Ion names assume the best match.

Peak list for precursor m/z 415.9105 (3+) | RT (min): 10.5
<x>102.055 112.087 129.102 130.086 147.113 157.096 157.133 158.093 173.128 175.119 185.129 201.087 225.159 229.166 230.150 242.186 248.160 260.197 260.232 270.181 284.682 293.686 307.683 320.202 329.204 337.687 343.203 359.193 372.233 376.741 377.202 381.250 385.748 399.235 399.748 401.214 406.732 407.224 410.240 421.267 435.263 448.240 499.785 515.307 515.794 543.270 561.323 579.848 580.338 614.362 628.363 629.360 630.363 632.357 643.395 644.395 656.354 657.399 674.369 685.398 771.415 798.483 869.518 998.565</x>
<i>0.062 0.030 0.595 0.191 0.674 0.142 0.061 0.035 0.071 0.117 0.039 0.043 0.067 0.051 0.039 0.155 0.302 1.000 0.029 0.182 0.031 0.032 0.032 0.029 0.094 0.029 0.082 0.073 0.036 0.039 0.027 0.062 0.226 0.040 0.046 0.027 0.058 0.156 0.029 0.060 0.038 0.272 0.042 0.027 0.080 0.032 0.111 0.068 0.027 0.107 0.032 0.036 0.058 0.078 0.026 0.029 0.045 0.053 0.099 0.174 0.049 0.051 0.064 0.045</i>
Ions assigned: 102.06 immonium E, 112.09 immonium R-NH3, 129.10 y1-H2O, 130.09 y1-NH3, 147.11 y1, 230.15 y2-H2O, 248.16 y2, 307.68 b5++, 343.20 b6++, 359.19 y3-H2O, 372.23 b3, 377.20 y3, 399.24 int RLE, 399.75 b7++, 435.26 b8++, 448.24 y4, 499.79 b9++, 515.79 y9++, 561.32 y5, 579.85 y10++, 614.36 b5, 632.36 y6, 657.40 a6, 685.40 b6, 798.48 b7, 869.52 b8, 998.57 b9
Possible peptides: {"SKRLEALAETK": "99%"}
Mods: none
Elemental formula: C53H96N16O18
Theoretical neutral mass: 1244.7089 Da
Backbone bonds with an ion: 9 of 10
Protein: Secretion protein HlyD family protein (Amuc_1382, B2UKT3)
Measured neutral mass: 1244.710 Da

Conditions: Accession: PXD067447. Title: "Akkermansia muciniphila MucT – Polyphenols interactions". Species: Akkermansia muciniphila ATCC BAA-835. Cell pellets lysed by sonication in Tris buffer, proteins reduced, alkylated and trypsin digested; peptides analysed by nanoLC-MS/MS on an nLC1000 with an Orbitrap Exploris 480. Sample details: strain: MucT (ATCC BAA-835); material: cells; medium: basal medium; treatment: vehicle control; time: 12 h. Enzyme: trypsin. Spectra were recorded on Orbitrap Exploris 480 using HCD fragmentation.